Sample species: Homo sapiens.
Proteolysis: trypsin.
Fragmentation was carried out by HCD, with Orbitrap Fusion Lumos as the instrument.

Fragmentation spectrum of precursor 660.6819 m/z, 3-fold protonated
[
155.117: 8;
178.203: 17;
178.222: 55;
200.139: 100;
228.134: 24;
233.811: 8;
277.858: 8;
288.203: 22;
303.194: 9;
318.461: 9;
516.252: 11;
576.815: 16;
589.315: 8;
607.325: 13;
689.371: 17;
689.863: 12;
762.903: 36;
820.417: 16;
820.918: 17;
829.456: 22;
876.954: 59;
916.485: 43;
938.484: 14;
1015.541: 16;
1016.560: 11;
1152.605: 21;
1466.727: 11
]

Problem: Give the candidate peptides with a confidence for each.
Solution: {"NILDFPQHVSPSK[GG]DIR": "99%"}

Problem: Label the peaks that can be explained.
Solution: y2 +IR (288.203), y6 (829.456), y7 +S (916.485), y8 +V (1015.541), y9 +H (1152.605), y9^2 (576.815), y11^2 +PQ (689.371), y12^2 +F (762.903), y13^2 +D (820.417), y14^2 +L (876.954), b2 +NI (228.134), a2 (200.139), y13^2+i (820.918)

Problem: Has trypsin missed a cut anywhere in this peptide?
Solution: No.